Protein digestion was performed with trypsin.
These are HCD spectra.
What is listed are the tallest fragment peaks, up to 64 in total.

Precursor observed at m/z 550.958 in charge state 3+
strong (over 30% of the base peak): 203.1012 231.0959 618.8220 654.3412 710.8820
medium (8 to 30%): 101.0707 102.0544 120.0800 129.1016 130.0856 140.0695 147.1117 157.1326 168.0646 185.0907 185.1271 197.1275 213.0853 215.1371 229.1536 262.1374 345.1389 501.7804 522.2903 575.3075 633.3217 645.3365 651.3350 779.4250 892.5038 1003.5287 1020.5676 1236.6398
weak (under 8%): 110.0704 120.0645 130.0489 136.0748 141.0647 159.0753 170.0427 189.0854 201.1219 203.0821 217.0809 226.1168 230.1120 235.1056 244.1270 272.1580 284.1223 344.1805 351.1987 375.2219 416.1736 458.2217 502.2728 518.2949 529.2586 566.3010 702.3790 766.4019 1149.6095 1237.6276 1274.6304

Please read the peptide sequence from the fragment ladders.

For precursor m/z 550.958 and charge 3+: neutral mass 1649.852 Da.

Take water plus a proton (19.018) as the start and read the y series from the C-terminus:
y1 147.1117: +128.0939 = K
y2 262.1374: +115.0257 = D
y3 375.2219: +113.0845 = L/I
y4 522.2903: +147.0684 = F
y5 651.3350: +129.0447 = E
y6 779.4250: +128.0900 = K
y7 892.5038: +113.0788 = L/I
y8 1020.5676: +128.0638 = Q
y9 1149.6095: +129.0419 = E
y10 1236.6398: +87.0303 = S
Whole peptide (MH+) minus the last y ion: 414.22 = an open gap

The b series is read from the N-terminus and starts from a proton (1.007):
b2 231.0959: +230.0886 = a gap that may be E + T (this step gives no order)
b3 344.1805: +113.0846 = L/I

Joining the ladders at b 344.1805 and y 1236.6398: 71.05 = A

That gives <gap 230.0886>LASEQLKEFLDK; these steps do not settle the rest. Each L may be isoleucine.

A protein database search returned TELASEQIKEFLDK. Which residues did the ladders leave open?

Gap 230.0886 -> TE (230.090)
Whole peptide: calculated 1649.851 Da, measured 1649.852.

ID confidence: 0.99
What each peak is: {"a2": 203.1012, "b2": 231.0959, "y11²⁺": 654.3412, "y10²⁺": 618.8220, "y12²⁺": 710.8820, "y6": 779.4250, "y1": 147.1117, "y1-H2O": 129.1016, "y2": 262.1374, "immonium E": 102.0544, "y7": 892.5038, "y1-NH3": 130.0856, "internal LA-CO": 157.1326, "y5": 651.3350, "internal LA": 185.1271, "y4": 522.2903, "y8": 1020.5676, "internal SEQ": 345.1389, "y10": 1236.6398, "y5-H2O": 633.3217, "immonium Q": 101.0707, "b2-H2O": 213.0853, "immonium F": 120.0800, "y8-H2O²⁺": 501.7804, "y11-H2O²⁺": 645.3365, "y9²⁺": 575.3075, "y8-NH3²⁺": 502.2728, "internal AS": 159.0753, "y9-H2O²⁺": 566.3010, "y3": 375.2219, "internal SE": 217.0809, "b3": 344.1805, "internal IKEF": 518.2949, "y2-H2O": 244.1270, "y13-H2O²⁺": 766.4019, "internal SE-CO": 189.0854, "internal AS-H2O": 141.0647, "internal SEQI": 458.2217, "internal LAS": 272.1580, "internal ASEQ": 416.1736, "y9": 1149.6095}